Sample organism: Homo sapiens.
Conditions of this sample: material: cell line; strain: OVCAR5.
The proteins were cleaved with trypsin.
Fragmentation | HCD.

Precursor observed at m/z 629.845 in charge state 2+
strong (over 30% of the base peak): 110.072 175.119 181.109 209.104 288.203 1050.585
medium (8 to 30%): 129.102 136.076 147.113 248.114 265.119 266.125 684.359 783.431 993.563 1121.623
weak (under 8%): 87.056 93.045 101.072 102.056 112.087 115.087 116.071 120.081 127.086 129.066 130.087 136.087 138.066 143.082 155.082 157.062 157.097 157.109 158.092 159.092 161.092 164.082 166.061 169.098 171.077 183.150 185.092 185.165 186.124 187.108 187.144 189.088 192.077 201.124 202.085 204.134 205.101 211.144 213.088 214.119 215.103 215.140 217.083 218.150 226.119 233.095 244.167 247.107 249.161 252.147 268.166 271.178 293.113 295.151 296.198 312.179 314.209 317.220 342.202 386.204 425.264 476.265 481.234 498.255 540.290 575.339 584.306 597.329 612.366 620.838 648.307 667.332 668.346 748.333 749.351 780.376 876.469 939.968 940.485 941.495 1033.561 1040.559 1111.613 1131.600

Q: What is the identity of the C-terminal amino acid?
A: Arginine, symbol R.

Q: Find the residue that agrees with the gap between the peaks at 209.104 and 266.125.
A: Delta = 57.021; match: glycine (G) (residue mass 57.021).

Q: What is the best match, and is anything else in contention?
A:
1) HAGPIVSVWHR | 99%

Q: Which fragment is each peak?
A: 110.072 is immonium H, 209.104 is b2, 1050.585 is y9, 181.109 is a2, 175.119 is y1, 248.114 is b3-18, 1121.623 is y10, 993.563 is y8, 684.359 is y5, 266.125 is b3, 783.431 is y6, 159.092 is immonium W, 1033.561 is y9-17, 101.072 is int(AG-28), 312.179 is y2, 183.150 is int(PI-28), 158.092 is y1-17, 620.838 is p-18^2, 498.255 is y3, 112.087 is immonium R-17, 476.265 is b5, 155.082 is int(GP), 129.066 is int(AG), 295.151 is y2-17, 169.098 is int(VS-18), 481.234 is y3-17, 157.109 is y1-18, 226.119 is int(AGP), 597.329 is y4, 211.144 is int(PI), 127.086 is int(GP-28), 268.166 is int(GPI), 187.108 is int(VS), 667.332 is y5-17